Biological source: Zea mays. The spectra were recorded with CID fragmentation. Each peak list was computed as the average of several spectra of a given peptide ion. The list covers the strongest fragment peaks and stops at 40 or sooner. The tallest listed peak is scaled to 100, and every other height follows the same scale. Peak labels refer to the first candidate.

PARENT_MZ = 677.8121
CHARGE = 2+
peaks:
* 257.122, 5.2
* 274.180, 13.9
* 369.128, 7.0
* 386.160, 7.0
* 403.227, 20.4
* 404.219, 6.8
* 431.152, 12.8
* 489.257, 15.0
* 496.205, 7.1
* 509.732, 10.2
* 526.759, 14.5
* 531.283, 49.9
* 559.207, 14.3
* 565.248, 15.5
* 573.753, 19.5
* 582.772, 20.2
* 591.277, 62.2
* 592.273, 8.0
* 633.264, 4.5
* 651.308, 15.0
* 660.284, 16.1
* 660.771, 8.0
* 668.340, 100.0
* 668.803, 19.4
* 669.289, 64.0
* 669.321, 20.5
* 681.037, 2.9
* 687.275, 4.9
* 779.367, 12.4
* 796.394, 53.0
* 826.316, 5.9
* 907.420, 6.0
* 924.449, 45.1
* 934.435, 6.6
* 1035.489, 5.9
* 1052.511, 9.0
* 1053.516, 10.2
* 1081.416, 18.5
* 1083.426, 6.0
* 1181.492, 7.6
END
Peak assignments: y2+ +VR at 274.180, y3+ +E at 403.227, y4+ +Q at 531.283, y5+ +H at 668.340, y6+ +Q at 796.394, y7+ +Q at 924.449, y8+ +Q at 1052.511, y8++ at 526.759, y9++ +E at 591.277, b3+ +[+42.0106]-MEQ at 431.152, b4+ +Q at 559.207, b5+ +Q at 687.275, b8+ +HQE at 1081.416, y5-NH3+ at 651.308, y6-NH3+ at 779.367, y7-NH3+ at 907.420, y8-NH3+ at 1035.489, y9-NH3++ at 582.772, precursor-H2O++ at 668.803, precursor-NH3++ at 669.289, int(QQ) at 257.122, int(EQQ) at 386.160, y8+ M+1 at 1053.516
Candidates:
* [+42.0106]-MEQQQHQEVR	0.99
Theoretical neutral mass: 1353.6095 Da
Intensity explained: 78%